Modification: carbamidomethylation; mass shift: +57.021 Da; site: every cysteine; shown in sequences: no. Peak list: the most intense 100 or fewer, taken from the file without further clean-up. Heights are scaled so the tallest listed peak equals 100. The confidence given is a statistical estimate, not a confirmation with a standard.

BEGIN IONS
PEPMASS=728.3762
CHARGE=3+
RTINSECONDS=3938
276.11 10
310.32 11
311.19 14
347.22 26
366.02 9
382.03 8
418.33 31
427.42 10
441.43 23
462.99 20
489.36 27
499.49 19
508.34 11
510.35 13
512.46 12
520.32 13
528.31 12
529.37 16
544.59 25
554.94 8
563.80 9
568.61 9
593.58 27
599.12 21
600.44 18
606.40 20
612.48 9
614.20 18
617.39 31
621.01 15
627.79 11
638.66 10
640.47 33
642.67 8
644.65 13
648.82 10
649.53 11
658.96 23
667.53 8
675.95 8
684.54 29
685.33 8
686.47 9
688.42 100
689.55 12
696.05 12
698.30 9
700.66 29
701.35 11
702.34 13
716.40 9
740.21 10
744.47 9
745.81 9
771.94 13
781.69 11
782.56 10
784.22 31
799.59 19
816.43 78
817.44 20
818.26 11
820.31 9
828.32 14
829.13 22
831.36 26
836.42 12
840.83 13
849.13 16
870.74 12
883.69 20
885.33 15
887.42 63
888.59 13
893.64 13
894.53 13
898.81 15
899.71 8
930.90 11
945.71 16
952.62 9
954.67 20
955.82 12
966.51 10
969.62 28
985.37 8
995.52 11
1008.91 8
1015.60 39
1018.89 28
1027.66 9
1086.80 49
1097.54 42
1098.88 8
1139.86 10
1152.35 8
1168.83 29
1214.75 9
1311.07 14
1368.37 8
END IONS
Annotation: 276.11 -> y(2) | 347.22 -> y(3) | 418.33 -> y(4) | 489.36 -> y(5) | 617.39 -> y(6) | 688.42 -> y(7) | 816.43 -> y(8) | 887.42 -> y(9) | 1015.60 -> y(10) | 508.34 -> y(10)^2+ | 1086.80 -> y(11) | 1214.75 -> y(12) | 771.94 -> y(15)^2+ | 836.42 -> y(16)^2+ | 441.43 -> b(4) | 512.46 -> b(5) | 969.62 -> b(9) | 1097.54 -> b(10) | 648.82 -> b(12)^2+ | 684.54 -> b(13)^2+ | 784.22 -> b(15)^2+ | 883.69 -> b(17)^2+ | 954.67 -> b(19)^2+ | 689.55 -> y(7) isotope | 817.44 -> y(8) isotope | 888.59 -> y(9) isotope
Shortlist:
  LKQAAEEQAQAQAQAQAAAEK - confident, 99%
Mods: none
Precursor mass error: +4.1 ppm
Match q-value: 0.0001
Organism: Bos taurus
Measured neutral mass: 2182.107 Da

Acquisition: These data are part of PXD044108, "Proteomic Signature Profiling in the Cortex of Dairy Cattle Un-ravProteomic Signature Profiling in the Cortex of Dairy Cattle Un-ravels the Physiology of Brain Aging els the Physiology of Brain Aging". The sample analysed here came from Bos taurus. Recorded for this sample: material: brain cortex; health: healthy; treatment: aged (16-24 years). The proteins underwent trypsin digestion. Setup: LTQ Orbitrap, CID. Fragment masses are of low resolution, good to about 0.5 m/z.